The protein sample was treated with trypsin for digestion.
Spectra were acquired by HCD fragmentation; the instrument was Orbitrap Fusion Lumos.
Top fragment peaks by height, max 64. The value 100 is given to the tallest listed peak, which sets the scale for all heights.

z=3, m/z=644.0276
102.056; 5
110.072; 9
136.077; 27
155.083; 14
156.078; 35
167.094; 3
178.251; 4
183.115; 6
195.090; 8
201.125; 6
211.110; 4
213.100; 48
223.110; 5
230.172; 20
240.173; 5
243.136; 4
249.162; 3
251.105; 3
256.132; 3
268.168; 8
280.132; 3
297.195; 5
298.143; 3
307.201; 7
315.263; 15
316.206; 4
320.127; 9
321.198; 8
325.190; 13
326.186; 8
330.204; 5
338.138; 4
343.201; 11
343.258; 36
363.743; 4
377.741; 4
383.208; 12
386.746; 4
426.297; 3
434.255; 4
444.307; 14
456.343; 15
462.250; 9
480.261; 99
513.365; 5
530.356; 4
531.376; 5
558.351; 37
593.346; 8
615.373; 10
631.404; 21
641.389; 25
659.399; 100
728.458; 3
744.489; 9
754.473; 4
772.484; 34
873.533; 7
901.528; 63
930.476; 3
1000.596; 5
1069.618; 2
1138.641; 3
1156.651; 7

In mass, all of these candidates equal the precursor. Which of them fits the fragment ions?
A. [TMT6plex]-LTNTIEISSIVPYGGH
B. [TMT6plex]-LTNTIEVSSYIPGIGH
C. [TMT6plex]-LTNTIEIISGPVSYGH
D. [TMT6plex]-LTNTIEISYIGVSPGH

B, peptide [TMT6plex]-LTNTIEVSSYIPGIGH.

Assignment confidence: near certain, 99%
Fragment assignments: imm(E) (102.056) | imm(H) (110.072) | imm(Y) (136.077) | PG internal (155.083) | y1+ (156.078) | y2-H2O+ (195.090) | y2+ (213.100) | SY-CO internal (223.110) | whole tag (230.172) | IE internal (243.136) | SY internal (251.105) | IPG internal (268.168) | a1+ (315.263) | SSY-H2O internal (320.127) | PGIG internal (325.190) | y3+ (326.186) | SSY internal (338.138) | b1+ (343.258) | y4+ (383.208) | b2-H2O+ (426.297) | b2+ (444.307) | y5+ (480.261) | a3+ (530.356) | b3+ (558.351) | y6+ (593.346) | a4+ (631.404) | b4-H2O+ (641.389) | b4+ (659.399) | a5+ (744.489) | b5-H2O+ (754.473) | b5+ (772.484) | a6+ (873.533) | b6+ (901.528) | y9+ (930.476) | b7+ (1000.596) | b8-H2O+ (1069.618) | b9-H2O+ (1156.651)